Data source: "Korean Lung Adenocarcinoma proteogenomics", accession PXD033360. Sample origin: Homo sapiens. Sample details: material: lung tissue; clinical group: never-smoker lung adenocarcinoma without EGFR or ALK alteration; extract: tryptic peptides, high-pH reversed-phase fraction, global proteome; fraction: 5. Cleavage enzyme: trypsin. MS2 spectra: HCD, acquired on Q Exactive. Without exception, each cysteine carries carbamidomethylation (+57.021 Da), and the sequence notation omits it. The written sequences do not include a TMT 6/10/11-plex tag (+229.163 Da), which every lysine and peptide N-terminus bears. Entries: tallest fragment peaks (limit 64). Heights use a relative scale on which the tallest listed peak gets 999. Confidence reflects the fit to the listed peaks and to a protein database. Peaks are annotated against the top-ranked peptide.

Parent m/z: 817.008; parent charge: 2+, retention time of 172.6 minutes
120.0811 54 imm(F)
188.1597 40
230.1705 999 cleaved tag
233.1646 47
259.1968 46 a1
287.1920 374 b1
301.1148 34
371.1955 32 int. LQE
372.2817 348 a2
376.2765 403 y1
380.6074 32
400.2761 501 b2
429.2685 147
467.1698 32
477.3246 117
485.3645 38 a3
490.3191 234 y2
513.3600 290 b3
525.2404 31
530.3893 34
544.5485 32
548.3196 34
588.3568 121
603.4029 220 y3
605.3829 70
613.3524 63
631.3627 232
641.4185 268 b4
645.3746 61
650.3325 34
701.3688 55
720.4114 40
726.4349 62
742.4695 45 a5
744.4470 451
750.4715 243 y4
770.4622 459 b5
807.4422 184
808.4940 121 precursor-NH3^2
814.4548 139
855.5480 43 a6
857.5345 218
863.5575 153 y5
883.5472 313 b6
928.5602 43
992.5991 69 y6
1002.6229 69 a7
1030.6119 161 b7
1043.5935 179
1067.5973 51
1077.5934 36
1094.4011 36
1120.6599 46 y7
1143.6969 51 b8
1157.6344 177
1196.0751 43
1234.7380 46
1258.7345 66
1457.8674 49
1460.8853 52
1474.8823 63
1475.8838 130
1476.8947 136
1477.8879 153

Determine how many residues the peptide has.
10 residues.

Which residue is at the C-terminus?
K = lysine.

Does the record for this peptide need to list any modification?
Nope.

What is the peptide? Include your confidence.
GILQELFLNK, almost certain, 99%
Probably mixed in: QATTIIADNIIFLSDQTK, charge 3, m/z 817.47; its peaks: b2 429.2685, y2 477.3246, y3 605.3829, b4 631.3627, y4 720.4114, b5 744.4470, y5 807.4422, b6 857.5345, b8 1043.5935, y7 1067.5973, b9 1157.6344